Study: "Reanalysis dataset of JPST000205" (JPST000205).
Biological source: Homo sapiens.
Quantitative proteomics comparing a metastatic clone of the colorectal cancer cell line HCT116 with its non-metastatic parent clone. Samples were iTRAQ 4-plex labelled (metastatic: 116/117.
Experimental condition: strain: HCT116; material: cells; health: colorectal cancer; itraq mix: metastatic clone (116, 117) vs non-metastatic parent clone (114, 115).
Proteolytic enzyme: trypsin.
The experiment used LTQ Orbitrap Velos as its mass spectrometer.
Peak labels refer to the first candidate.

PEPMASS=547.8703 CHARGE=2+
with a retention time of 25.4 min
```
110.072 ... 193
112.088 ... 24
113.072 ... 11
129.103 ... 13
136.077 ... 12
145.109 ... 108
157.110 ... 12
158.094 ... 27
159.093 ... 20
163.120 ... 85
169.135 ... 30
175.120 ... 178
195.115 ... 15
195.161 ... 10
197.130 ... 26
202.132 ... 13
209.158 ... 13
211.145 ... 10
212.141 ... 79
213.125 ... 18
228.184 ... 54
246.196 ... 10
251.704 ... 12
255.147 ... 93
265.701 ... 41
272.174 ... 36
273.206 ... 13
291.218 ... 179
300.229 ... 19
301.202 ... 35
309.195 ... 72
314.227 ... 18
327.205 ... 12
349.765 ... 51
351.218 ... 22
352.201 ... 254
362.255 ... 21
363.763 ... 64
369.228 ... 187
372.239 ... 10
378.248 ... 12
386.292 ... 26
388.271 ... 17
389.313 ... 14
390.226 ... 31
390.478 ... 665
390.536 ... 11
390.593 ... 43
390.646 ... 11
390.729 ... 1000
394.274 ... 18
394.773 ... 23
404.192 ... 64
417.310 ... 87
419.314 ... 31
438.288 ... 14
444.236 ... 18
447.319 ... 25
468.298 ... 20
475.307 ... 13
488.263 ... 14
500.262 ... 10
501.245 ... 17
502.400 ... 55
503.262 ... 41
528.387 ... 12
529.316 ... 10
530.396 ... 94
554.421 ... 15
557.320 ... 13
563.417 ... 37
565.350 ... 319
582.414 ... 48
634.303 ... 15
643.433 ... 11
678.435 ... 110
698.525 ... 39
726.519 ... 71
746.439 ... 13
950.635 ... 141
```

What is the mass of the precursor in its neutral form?
(m/z − 1.00728) × 2 = 1093.726 Da.

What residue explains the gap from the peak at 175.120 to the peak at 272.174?
The difference is 97.054, which corresponds to proline (P), residue mass 97.053.

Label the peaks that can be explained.
112.09: immonium R-NH3, 145.11: tag ion, 157.11: y1-H2O, 158.09: y1-NH3, 175.12: y1, 255.15: y2-NH3, 272.17: y2, 351.22: y3-H2O, 352.20: y3-NH3, 363.76: b4(2+), 369.23: y3, 389.31: a1, 417.31: b1, 468.30: y4, 502.40: a2, 530.40: b2, 565.35: y5, 678.44: y6, 698.53: a4, 726.52: b4

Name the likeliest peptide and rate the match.
(itraq4)-K(itraq4)IPVPPR
Chance of being right: 0.99

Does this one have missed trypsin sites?
Count: 1. Location: after K1.